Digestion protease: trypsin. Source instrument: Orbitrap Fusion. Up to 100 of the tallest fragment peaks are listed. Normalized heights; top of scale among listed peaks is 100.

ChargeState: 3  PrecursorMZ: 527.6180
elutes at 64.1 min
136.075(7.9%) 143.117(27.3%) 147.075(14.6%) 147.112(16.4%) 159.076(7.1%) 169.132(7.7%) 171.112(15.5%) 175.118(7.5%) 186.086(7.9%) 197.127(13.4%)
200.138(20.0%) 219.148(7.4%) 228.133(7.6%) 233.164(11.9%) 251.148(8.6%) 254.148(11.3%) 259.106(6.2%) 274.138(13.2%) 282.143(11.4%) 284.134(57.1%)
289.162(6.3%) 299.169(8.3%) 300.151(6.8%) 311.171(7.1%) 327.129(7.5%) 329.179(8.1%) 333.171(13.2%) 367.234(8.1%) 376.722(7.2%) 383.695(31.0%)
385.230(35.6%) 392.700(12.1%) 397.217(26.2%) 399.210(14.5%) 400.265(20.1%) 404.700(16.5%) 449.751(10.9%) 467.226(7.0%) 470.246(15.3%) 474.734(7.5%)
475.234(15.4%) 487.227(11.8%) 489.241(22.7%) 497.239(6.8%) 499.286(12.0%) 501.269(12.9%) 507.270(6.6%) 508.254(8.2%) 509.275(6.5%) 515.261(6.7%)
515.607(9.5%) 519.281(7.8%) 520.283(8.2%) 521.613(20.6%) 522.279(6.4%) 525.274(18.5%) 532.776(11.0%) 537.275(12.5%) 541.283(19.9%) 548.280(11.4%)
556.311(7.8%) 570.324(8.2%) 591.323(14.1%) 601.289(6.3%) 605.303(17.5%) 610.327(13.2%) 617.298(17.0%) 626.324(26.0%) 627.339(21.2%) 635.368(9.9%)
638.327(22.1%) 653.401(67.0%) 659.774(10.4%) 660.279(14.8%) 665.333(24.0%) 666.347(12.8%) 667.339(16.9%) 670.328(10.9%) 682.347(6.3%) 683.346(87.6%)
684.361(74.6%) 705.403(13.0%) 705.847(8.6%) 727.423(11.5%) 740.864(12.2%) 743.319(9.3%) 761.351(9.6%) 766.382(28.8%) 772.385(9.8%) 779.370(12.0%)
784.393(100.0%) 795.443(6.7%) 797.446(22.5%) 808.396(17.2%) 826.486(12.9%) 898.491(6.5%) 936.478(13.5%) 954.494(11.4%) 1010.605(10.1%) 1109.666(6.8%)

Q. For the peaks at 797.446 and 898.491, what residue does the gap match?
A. The interval measures 101.045 and matches threonine (T), residue mass 101.048.

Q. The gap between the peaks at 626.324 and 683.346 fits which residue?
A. Delta = 57.022; match: glycine (G) (residue mass 57.021).

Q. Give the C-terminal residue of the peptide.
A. It is glutamine (Q).

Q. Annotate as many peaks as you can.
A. [(143.117, "GI-CO internal"), (147.075, "y1"), (159.076, "TG internal"), (171.112, "GI internal"), (186.086, "QG internal"), (200.138, "b2"), (251.148, "IH internal"), (282.143, "EGI-H2O internal"), (284.134, "y2"), (299.169, "GIQ internal"), (300.151, "EGI internal"), (311.171, "b3-H2O"), (329.179, "b3"), (333.171, "y6-H2O++"), (383.695, "y7-H2O++"), (392.700, "y7++"), (397.217, "y3"), (449.751, "b9++"), (499.286, "b5"), (508.254, "y4-NH3"), (521.613, "precursor-H2O+++"), (525.274, "y4"), (532.776, "y10-H2O++"), (626.324, "y5"), (627.339, "b6"), (665.333, "y6-H2O"), (666.347, "b7-H2O"), (667.339, "b7-NH3"), (682.347, "y13-H2O++"), (683.346, "y6"), (684.361, "b7"), (766.382, "y7-H2O"), (784.393, "y7"), (797.446, "b8"), (898.491, "b9"), (936.478, "y9-H2O"), (954.494, "y9")]

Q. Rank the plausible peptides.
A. AKEGIQGLTGTQIHQ
Conf.: 0.99

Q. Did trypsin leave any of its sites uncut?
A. Uncut after K2; total 1.

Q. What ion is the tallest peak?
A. The identity of the m/z 784.393 peak is y7: the last 7 residues (TGTQIHQ), charge 1+.